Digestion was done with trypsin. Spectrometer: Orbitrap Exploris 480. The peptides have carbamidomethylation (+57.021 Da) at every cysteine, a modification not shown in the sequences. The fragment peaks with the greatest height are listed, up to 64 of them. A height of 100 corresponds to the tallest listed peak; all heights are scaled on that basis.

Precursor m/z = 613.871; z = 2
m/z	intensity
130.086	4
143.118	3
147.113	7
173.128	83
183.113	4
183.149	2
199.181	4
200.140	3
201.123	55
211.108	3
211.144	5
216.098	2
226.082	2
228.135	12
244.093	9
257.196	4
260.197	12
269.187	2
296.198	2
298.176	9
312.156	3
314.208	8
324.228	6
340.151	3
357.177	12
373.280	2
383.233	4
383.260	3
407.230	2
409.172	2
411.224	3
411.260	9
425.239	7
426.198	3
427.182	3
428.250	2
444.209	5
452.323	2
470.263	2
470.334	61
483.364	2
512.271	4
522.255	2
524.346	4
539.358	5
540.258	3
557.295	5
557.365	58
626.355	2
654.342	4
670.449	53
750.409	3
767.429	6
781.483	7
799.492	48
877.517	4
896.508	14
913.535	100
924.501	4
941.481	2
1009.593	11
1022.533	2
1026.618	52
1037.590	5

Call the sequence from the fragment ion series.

Neutral mass 1225.727 Da (precursor m/z 613.871, 2+).

Beginning at water plus a proton (19.018), read the y ions from the C-terminus:
y1 147.113: +128.095 = K
y2 260.197: +113.084 = L/I
y3 373.280: +113.083 = L/I
y4 470.334: +97.054 = P
y5 557.365: +87.031 = S
y6 670.449: +113.084 = L/I
y7 799.492: +129.043 = E
y8 913.535: +114.043 = N
y9 1026.618: +113.083 = L/I
Gap between the last y ion and the whole peptide (MH+): 200.12 = maybe L/I + S, or T + V; order not shown

b ions read from the N-terminal end; the starting point is a proton (1.007):
b2 201.123: +200.116 = maybe L/I + S, or T + V; order not shown
b3 314.208: +113.085 = L/I
b4 428.250: +114.042 = N
b5 557.295: +129.045 = E

Putting the steps together: [gap 200.116]LNELSPLLK. This is not a full sequence. I and L are not distinguished.

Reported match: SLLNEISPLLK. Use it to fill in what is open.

- SL: calculated 200.116, observed 200.116
Total: 1225.728 Da calculated, 1225.727 Da from the precursor.

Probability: 99%
Ion assignments: 147.113 is y1 +K | 260.197 is y2 +L | 373.280 is y3 +L | 470.334 is y4 +P | 557.365 is y5 +S | 670.449 is y6 +I | 799.492 is y7 +E | 913.535 is y8 +N | 1026.618 is y9 +L | 201.123 is b2 +SL | 314.208 is b3 +L | 428.250 is b4 +N | 557.295 is b5 +E | 130.086 is y1-NH3 | 452.323 is y4-H2O | 539.358 is y5-H2O | 781.483 is y7-H2O | 896.508 is y8-NH3 | 1009.593 is y9-NH3 | 183.113 is b2-H2O | 296.198 is b3-H2O | 411.224 is b4-NH3 | 173.128 is a2 | 183.149 is internal-PL-CO | 200.140 is internal-LN-CO | 211.144 is internal-PL | 216.098 is internal-NE-CO | 226.082 is internal-NE-H2O | 228.135 is internal-LN | 244.093 is internal-NE | 298.176 is internal-ISP | 324.228 is internal-PLL | 357.177 is internal-LNE | 411.260 is internal-ISPL | 444.209 is internal-NEIS | 470.263 is internal-LLNE